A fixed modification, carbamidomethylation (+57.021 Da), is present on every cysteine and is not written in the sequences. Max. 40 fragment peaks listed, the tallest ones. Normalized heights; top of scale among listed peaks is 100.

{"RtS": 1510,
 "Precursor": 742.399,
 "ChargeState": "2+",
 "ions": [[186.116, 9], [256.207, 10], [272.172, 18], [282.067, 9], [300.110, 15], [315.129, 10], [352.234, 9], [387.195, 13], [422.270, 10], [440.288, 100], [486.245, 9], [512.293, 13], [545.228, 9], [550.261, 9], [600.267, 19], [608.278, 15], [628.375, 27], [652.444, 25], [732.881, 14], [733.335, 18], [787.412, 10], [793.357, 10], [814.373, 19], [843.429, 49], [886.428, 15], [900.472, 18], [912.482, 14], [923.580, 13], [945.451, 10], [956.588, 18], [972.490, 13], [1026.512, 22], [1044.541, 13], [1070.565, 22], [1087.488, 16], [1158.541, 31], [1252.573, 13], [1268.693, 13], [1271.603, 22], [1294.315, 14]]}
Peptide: ASGTDEATVLVPPVK (prob. 0.90)
Elemental formula: C65H110N16O23; Calculated monoisotopic mass: 1482.7930 Da; Explained intensity: 32%
Interpreted peaks:
y4-H2O 422.270
y4 440.288
y6 652.444
b9-H2O 814.373
y9 923.580
b10 945.451
b11-H2O 1026.512
b11 1044.541
y12 1268.693

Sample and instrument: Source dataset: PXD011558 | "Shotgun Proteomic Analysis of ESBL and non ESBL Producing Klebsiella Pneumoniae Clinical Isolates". Biological source: Klebsiella pneumoniae subsp. pneumoniae KP5-1. The digesting enzyme was trypsin. Instrument: TripleTOF 5600.